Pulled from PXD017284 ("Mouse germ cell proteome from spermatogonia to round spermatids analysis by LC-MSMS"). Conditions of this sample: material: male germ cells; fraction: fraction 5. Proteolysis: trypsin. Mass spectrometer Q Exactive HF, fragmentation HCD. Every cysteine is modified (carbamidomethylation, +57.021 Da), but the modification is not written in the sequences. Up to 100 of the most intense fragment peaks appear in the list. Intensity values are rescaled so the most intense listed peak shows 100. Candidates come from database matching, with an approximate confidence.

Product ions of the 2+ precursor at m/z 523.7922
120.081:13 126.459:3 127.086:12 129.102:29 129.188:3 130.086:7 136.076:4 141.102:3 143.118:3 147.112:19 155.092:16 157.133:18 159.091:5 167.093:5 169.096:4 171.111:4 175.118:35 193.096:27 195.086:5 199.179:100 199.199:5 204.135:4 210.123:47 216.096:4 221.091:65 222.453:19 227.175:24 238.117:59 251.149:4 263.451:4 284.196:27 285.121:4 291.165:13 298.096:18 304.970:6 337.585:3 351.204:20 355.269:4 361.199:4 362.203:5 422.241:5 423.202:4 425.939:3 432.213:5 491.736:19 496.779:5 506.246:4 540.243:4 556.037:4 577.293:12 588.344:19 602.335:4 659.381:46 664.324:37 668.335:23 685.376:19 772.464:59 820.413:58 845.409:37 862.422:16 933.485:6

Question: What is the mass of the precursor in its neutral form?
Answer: Using (m/z − 1.00728) × 2, the mass is 1045.570 Da.

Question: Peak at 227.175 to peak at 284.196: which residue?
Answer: They sit 57.021 apart, and that matches glycine (G) (residue mass 57.021).

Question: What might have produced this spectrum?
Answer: LIGVSGGTASGK (0.99)

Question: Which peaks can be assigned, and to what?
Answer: y(1) 147.112, y(2) 204.135, y(3) 291.165, y(4) 362.203, y(7) 577.293, y(8) 664.324, y(10) 820.413, b(2) 227.175, b(3) 284.196, y(1)-H2O 129.102, y(1)-NH3 130.086, a(2) 199.179, GGT internal 216.096

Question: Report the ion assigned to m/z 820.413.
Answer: m/z 820.413: y(10), the last 10 residues (GVSGGTASGK), charge 1+.

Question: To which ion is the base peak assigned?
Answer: The peak at m/z 199.179 is assigned to a(2), which represents the first 2 residues (LI), charge 1+, minus CO.